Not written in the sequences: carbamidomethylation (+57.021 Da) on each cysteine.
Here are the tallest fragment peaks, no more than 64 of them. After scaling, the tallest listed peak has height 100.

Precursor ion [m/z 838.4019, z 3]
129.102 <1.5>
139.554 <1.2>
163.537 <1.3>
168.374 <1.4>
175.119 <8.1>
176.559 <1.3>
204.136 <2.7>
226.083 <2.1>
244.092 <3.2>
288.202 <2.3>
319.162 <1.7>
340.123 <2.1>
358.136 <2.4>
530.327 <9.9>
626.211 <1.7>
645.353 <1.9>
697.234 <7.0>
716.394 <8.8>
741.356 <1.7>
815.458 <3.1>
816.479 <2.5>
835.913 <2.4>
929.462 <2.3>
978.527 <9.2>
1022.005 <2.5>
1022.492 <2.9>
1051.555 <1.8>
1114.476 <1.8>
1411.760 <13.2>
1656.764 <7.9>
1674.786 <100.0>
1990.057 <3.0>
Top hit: ENNIADWGSDPSTRVPQDVLDGK - 0.90
PTMs: none | Molecular formula: C106H165N31O40 | Calculated monoisotopic mass: 2512.1830 Da | Mass error: +0.3 ppm | Bond coverage: 7 of 22 | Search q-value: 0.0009 | Residues the ladder does not order: E1-N2, A5-W7, G8-D10, P11-L20, G22-K23
Ion assignments: 129.102 -> y1-H2O, 204.136 -> y2, 226.083 -> b2-H2O, 244.092 -> b2, 319.162 -> y3, 340.123 -> b3-H2O, 358.136 -> b3, 835.913 -> y16++, 1022.005 -> y19++, 1411.760 -> y13

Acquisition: Species in the dataset: Spodoptera frugiperda and Trichoplusia ni. Conditions of this sample: strain: High Five; material: cells; extract: tryptic peptides, high pH reversed-phase prefractionated; method: MaxQuant Andromeda peak list, HCD FTMS. The sample was digested using trypsin. Processing: isotope clusters collapsed and converted to charge 1; other peaks left as measured.